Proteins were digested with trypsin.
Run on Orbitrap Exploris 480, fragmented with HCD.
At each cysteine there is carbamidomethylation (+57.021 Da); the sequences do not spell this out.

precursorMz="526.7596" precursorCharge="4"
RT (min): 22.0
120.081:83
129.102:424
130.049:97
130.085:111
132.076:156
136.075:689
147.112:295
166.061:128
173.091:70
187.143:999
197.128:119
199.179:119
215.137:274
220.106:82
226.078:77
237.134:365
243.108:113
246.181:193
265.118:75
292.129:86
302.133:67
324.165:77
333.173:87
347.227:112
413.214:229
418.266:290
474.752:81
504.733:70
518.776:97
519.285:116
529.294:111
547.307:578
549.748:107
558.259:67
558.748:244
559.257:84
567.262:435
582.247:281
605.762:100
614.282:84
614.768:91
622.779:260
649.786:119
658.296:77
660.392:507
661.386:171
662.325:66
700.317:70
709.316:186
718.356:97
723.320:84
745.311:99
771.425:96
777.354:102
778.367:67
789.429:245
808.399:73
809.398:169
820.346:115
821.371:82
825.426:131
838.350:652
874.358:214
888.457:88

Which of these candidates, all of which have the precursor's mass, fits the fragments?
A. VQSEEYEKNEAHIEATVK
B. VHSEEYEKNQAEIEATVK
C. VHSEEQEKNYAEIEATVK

B. Matched ions (b and y): 6 for A, 15 for B and 12 for C.

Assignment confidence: 99%
Matched peaks: y1-18 at 129.102; y1-17 at 130.085; immonium Y at 136.075; y1 at 147.112; internal AT at 173.091; b2 at 237.134; internal NQ at 243.108; y2 at 246.181; internal EAT at 302.133; b3 at 324.165; y3 at 347.227; y4 at 418.266; y5-18 at 529.294; y5 at 547.307; b9-18^2 at 549.748; b9^2 at 558.748; b5 at 582.247; b10^2 at 622.779; b11-17^2 at 649.786; b11^2 at 658.296; y6 at 660.392; b6 at 745.311; y7-18 at 771.425; y7 at 789.429; b7 at 874.358